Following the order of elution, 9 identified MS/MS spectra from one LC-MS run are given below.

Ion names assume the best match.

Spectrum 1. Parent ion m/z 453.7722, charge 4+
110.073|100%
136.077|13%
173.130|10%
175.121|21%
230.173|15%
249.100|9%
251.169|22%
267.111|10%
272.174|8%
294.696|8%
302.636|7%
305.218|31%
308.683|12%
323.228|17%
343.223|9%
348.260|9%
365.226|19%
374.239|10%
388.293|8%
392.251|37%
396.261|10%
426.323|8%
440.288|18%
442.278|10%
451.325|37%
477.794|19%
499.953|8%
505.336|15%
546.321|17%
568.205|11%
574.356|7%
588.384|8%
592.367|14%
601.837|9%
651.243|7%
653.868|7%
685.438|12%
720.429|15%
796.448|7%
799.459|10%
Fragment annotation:
y1 +R 175.121
y2 +P 272.174
y4++ +SK[TMTpro] 396.261
y5++ +Y 477.794
y6++ +H 546.321
y8++ +SQ 653.868
b1 +[TMTpro]-S 392.251
b2 +I 505.336
b3 +S 592.367
b4 +Q 720.429
y7-NH3++ 601.837
b3-H2O 574.356
Imm-H 110.073
Imm-Y 136.077
intact tag 305.218
Peptide matches:
  [TMTpro]-SISQHYSK[TMTpro]PR selected as M+1: almost certain, 99%
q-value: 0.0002

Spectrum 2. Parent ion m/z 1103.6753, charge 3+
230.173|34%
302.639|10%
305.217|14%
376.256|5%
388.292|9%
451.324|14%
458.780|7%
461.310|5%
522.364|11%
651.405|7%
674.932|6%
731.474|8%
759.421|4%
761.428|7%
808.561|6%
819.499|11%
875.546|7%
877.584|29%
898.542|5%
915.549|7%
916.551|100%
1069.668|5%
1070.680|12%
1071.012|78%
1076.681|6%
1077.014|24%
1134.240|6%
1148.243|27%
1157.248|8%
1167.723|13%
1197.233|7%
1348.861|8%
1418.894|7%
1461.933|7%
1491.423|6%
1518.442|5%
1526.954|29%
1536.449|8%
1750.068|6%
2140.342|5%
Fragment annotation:
y1 +K[TMTpro] 451.324
y2 +A 522.364
y3 +E 651.405
y5 +PA 819.499
y6 +P 916.551
y6++ 458.780
y7 +K[TMTpro] 1348.861
y7++ 674.932
y8 +I 1461.933
y8++ 731.474
y11++ +K[TMTpro]ED 1069.668
y13++ +PV 1167.723
b1 +[TMTpro]-A 376.256
b2 +K[TMTpro] 808.561
b10++ 1197.233
y6-H2O 898.542
b3-H3PO4 877.584
b8-H3PO4++ 875.546
b10-H3PO4++ 1148.243
precursor-H3PO4+++ 1071.012
intact tag 305.217
Peptide matches:
  [TMTpro]-AK[TMTpro]S[Phospho]PVK[TMTpro]EDIK[TMTpro]PPAEAK[TMTpro]: almost certain, 99%

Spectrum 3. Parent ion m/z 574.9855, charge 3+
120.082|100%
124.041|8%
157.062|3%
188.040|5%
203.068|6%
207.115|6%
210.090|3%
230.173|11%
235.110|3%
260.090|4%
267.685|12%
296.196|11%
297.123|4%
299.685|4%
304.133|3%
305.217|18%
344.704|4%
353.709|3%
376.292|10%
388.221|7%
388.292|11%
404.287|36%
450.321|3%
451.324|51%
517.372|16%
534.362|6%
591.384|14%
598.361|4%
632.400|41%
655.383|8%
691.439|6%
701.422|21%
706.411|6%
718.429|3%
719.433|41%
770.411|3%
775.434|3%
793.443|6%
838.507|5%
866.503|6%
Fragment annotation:
y1 +K[TMTpro] 451.324
y2 +M[Oxidation] 598.361
y2++ 299.685
y3 +G 655.383
y4 +N[Deamidated] 770.411
b1 +[TMTpro]-V 404.287
b2 +L 517.372
b3 +D 632.400
b4 +S 719.433
b5 +F 866.503
y2-CH4SO 534.362
y2-CH4SO++ 267.685
y3-CH4SO 591.384
y4-CH4SO 706.411
y5-CH4SO 793.443
b4-H2O 701.422
a1 376.292
a4 691.439
a5 838.507
internal DS 203.068
internal SF-CO 207.115
internal SF 235.110
internal SN[Deamidated]G 260.090
Imm-F 120.082
intact tag 305.217
Peptide matches:
  [TMTpro]-VLDSFSN[Deamidated]GM[Oxidation]K[TMTpro]: almost certain, 99%
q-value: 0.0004

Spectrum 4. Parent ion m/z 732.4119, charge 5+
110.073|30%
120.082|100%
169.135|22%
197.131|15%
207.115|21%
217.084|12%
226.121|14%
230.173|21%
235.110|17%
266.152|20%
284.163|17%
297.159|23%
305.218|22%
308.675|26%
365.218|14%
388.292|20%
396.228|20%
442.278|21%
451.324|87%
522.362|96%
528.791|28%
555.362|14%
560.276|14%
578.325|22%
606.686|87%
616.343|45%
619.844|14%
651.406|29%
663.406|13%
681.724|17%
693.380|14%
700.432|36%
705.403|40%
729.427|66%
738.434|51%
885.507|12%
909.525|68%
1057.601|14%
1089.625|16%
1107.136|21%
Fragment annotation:
y1 +K[TMTpro] 451.324
y2 +A 522.362
y3 +E 651.406
y4 +S 738.434
y5 +F 885.507
b3 +[TMTpro]-SSH 616.343
b3++ 308.675
b4 +L 729.427
b4++ 365.218
b7++ +PTE 528.791
b8++ +V 578.325
b11++ +TEK[TMTpro] 909.525
b11+++ 606.686
b13+++ +PQ 681.724
b14++ +A 1057.601
b14+++ 705.403
b15++ +V 1107.136
b9-H2O++ 619.844
internal VP-CO 169.135
internal VP 197.131
internal SF-CO 207.115
internal SE 217.084
internal PQ 226.121
internal SF 235.110
internal PVS-H2O 266.152
internal PVS 284.163
internal PQA 297.159
internal PQAV 396.228
internal PVSFE 560.276
internal TEK[TMTpro] 663.406
Imm-H 110.073
Imm-F 120.082
intact tag 305.218
Peptide matches:
  [TMTpro]-SSHLPTEVTEK[TMTpro]PQAVPVSFEFSEAK[TMTpro] selected as M+1: almost certain, 99%
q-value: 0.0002

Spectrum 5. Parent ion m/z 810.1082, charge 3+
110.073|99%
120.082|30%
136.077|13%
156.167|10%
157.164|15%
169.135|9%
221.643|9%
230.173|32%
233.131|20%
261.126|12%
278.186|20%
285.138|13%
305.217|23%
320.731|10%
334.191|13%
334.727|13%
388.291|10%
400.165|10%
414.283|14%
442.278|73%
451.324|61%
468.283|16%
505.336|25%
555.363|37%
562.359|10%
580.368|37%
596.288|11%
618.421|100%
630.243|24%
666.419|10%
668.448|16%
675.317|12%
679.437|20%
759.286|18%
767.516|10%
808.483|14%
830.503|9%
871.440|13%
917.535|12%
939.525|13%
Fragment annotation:
y1 +K[TMTpro] 451.324
y2 +E 580.368
y3 +V 679.437
y4 +E 808.483
y5 +M 939.525
b2 +[TMTpro]-SL 505.336
b3 +L 618.421
b5 +PN[Deamidated] 830.503
b6 +S 917.535
y2-H2O 562.359
internal PN[Deamidated]SSQD 630.243
intact tag 305.217
Peptide matches:
  [TMTpro]-SLLPN[Deamidated]SSQDELMEVEK[TMTpro]: highly likely, 95%
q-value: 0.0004

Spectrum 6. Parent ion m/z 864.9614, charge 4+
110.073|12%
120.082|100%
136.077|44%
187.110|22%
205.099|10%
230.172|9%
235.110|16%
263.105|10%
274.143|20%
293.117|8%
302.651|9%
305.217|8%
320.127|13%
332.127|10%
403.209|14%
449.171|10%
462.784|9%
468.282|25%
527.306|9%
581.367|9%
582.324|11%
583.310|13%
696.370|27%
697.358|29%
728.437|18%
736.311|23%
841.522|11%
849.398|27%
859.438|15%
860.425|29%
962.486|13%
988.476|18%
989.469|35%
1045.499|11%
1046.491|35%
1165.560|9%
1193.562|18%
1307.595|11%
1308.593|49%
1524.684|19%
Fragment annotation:
y3 +NNR 403.209
y6 +SMD 736.311
y7 +L 849.398
y8 +I 962.486
b1 +[TMTpro]-Y 468.282
b2 +L 581.367
b3 +F 728.437
b4 +L 841.522
Imm-H 110.073
Imm-F 120.082
Imm-Y 136.077
intact tag 305.217
Peptide matches:
  [TMTpro]-YLFLTELSQVQTHISDTNVILSMDNNR selected as M+1: highly likely, 85%
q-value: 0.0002

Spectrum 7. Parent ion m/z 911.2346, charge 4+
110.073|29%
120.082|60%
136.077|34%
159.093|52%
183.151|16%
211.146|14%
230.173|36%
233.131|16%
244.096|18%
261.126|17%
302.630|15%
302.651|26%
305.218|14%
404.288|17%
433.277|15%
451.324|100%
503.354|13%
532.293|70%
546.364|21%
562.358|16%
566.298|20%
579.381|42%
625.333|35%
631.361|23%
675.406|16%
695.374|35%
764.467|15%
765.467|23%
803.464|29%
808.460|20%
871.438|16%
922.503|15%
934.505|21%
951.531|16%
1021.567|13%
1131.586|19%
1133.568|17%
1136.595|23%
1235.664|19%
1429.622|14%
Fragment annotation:
y1 +K[TMTpro] 451.324
y2 +Q 579.381
y3 +W 765.467
y5 +DA 951.531
b1 +[TMTpro]-Q 433.277
b2 +I 546.364
b3 +E 675.406
b4 +Q 803.464
b5 +M 934.505
y2-NH3 562.358
b7-H2O 1131.586
Imm-W 159.093
intact tag 305.218
Peptide matches:
  [TMTpro]-QIEQMQSLISDAEERGEQALQDAWQK[TMTpro] selected as M+2: highly likely, 85%
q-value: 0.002

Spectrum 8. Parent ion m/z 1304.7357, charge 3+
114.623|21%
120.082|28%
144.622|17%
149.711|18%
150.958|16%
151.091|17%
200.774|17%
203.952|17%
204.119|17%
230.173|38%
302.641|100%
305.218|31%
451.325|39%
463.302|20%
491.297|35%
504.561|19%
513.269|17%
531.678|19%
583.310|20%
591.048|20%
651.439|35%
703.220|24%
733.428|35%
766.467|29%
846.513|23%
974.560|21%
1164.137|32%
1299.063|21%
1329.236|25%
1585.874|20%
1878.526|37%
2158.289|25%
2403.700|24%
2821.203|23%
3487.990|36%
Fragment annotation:
y1 +K[TMTpro] 451.325
y3 +SL 651.439
y4 +D 766.467
b1 +[TMTpro]-W 491.297
b3 +EL 733.428
b4 +L 846.513
b5 +Q 974.560
b17++ 1164.137
a1 463.302
Imm-F 120.082
intact tag 305.218
Peptide matches:
  [TMTpro]-WELLQQMNVGTRPINLEPIFQGYIDSLK[TMTpro] selected as M+1: highly likely, 85%
  [TMTpro]-WELLQQMNVGTRPINLEPIFQ[Deamidated]GYIDSLK[TMTpro]: less likely, 5%
Either deamidation, or the instrument picked a heavier isotope.
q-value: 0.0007

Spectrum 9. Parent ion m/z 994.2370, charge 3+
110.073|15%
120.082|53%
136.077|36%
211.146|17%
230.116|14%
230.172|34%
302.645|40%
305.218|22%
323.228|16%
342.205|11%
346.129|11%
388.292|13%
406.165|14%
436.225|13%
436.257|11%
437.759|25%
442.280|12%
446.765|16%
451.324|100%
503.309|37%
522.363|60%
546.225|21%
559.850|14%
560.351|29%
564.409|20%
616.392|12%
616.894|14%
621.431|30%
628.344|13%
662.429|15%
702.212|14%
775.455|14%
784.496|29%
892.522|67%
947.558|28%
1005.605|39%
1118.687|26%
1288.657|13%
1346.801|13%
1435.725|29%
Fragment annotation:
y1 +K[TMTpro] 451.324
y2 +A 522.363
y3 +V 621.431
y4 +Y 784.496
y5 +Y 947.558
b1 +[TMTpro]-M 436.257
b3 +LL 662.429
b5 +TE 892.522
b6 +I 1005.605
b7 +L 1118.687
b9 +LD 1346.801
internal LLD 342.205
internal TDE 346.129
Imm-Y 136.077
intact tag 305.218
Peptide matches:
  [TMTpro]-MLLTEILLDVTDEEIYYVAK[TMTpro] selected as M+1: almost certain, 99%
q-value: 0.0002

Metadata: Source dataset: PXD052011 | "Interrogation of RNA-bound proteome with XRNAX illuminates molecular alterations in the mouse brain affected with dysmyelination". Organism of origin: Mus musculus. The study used XRNAX RNA-protein interactome capture after UV crosslinking of mouse brain homogenates to profile RNA-bound proteins in dysmyelinated (shiverer) brain compared with wild type, alongside whole brain proteomics. Homogenization by cryo-pulverization or Dounce homogenization was also compared. Samples were TMT-multiplexed, so each run holds several conditions. The sample: material: whole brain. Enzyme used for proteolysis: trypsin. These are HCD spectra acquired on Q Exactive HF-X.